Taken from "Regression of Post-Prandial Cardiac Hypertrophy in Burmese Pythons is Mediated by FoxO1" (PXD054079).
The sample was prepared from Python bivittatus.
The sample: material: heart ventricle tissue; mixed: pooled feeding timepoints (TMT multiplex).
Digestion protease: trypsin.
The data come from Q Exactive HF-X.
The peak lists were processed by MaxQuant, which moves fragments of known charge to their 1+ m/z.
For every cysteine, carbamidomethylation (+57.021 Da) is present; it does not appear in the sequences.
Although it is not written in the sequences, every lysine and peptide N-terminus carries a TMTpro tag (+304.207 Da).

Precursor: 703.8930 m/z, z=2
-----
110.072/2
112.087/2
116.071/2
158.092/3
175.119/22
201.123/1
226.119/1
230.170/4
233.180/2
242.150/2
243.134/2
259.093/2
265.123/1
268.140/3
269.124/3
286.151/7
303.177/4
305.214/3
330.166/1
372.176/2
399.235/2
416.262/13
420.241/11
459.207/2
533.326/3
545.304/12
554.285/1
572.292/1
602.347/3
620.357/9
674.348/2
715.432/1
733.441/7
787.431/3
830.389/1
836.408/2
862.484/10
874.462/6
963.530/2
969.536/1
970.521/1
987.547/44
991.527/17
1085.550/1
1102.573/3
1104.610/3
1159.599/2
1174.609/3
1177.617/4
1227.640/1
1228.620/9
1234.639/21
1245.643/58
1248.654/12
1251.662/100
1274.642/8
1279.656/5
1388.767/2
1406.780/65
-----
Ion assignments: 1406.780 p, 987.547 y8, 175.119 y1, 991.527 b6, 416.262 y3, 545.304 y4, 420.241 b1, 862.484 b5, 620.357 b3, 733.441 b4, 286.151 y2-NH3, 874.462 y7, 303.177 y2, 533.326 b2, 1104.610 b7, 787.431 y6, 602.347 b3-H2O, 158.092 y1-NH3, 305.214 cleaved tag, 674.348 y5, 459.207 int. SLEE, 112.087 R-NH3 immonium, 399.235 y3-NH3, 372.176 int. LEE, 963.530 a6, 970.521 y8-NH3, 969.536 y8-H2O, 715.432 b4-H2O, 330.166 int. SLE
Suggested sequence: DLSLEEIQR
Confidence: 0.99
PTMs: only the fixed ones
Monoisotopic mass: 1405.7737 Da
Share of listed intensity explained: 50%
Backbone bonds with an ion: 8 of 8
Protein's organism: Python bivittatus
Precursor neutral mass: 1405.771 Da
Order not fixed by the main ion series: none